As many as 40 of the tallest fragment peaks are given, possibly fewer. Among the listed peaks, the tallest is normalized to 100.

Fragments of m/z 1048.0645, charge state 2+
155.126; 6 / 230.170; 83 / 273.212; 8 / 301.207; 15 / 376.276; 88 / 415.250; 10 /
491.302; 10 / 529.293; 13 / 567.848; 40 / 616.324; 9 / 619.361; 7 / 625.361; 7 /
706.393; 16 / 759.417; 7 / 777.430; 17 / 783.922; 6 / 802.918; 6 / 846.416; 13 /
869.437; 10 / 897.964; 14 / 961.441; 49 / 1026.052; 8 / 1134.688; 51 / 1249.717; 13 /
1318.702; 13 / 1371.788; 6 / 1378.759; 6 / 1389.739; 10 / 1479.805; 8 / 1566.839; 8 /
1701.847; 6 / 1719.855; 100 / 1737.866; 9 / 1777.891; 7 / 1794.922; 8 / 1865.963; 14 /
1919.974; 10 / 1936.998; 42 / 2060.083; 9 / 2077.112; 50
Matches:
#1 (tmt)-ANNSTEDK(tmt)ASQDK(tmt) (confidence 99%)
Precursor mass error: -0.8 ppm
Bonds covered: 12 of 12
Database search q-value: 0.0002
Protein's organism: Staphylococcus aureus
Observed mass: 2094.114 Da
Peak annotations: {"whole tag": 230.170, "a1": 273.212, "b1": 301.207, "y1": 376.276, "b2": 415.250, "y2": 491.302, "b3": 529.293, "y6^2": 567.848, "b4": 616.324, "y3": 619.361, "y7^2": 625.361, "y4": 706.393, "y5-H2O": 759.417, "y5": 777.430, "y10^2": 783.922, "b11^2": 802.918, "b6": 846.416, "y12^2": 897.964, "b7": 961.441, "y6": 1134.688, "y7": 1249.717, "b8": 1318.702, "y8": 1378.759, "b9": 1389.739, "y9": 1479.805, "y10": 1566.839, "b12-H2O": 1701.847, "b12": 1719.855, "y12-NH3": 1777.891, "y12": 1794.922}

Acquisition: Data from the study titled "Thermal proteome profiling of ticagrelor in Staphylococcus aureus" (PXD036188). The sample material stems from Staphylococcus aureus. Sample conditions: tmt mix: ticagrelor doses and temperatures (2D thermal proteome profiling). Digestion protease: trypsin. Measurements were performed with Q Exactive as the instrument.